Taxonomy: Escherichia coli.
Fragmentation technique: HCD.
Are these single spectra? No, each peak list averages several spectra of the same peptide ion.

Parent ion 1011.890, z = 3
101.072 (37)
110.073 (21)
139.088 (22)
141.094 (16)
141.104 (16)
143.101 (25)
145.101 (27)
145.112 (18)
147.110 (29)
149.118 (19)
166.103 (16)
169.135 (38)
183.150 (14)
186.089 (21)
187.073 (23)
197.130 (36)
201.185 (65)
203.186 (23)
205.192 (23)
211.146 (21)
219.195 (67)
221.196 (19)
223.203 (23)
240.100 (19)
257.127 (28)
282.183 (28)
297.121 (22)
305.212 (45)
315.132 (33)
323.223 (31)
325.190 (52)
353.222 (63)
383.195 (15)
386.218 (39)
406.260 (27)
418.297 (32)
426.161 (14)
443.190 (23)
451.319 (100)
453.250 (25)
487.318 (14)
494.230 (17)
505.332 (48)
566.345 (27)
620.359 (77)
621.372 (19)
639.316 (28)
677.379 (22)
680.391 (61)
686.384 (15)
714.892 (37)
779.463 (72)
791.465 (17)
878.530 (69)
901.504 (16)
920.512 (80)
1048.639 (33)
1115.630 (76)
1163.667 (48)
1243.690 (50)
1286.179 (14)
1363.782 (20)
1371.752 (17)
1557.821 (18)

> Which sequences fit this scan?
(itraq8)-TVN(deam)GLEPVQQGEITVDGIVVNDK(itraq8) (99%)

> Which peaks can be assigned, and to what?
451.32 -> y1; 620.36 -> b3; 1115.63 -> b8; 779.46 -> y4; 878.53 -> y5; 680.39 -> y3; 325.19 -> int. PVQ; 1243.69 -> b9; 1163.67 -> y8; 505.33 -> b2; 305.21 -> cleaved tag; 101.07 -> immonium Q; 315.13 -> int. QGE; 1048.64 -> y7; 639.32 -> int. PVQQGE; 566.35 -> y2; 406.26 -> b1; 453.25 -> int. PVQQ; 443.19 -> int. QQGE; 677.38 -> b4; 297.12 -> int. QGE-H2O; 1363.78 -> y10; 621.37 -> b3 M+1; 1557.82 -> b12; 1371.75 -> b10; 901.50 -> b6-H2O; 487.32 -> b2-H2O

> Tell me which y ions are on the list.
y1, y2, y3, y4, y5, y7, y8 and y10.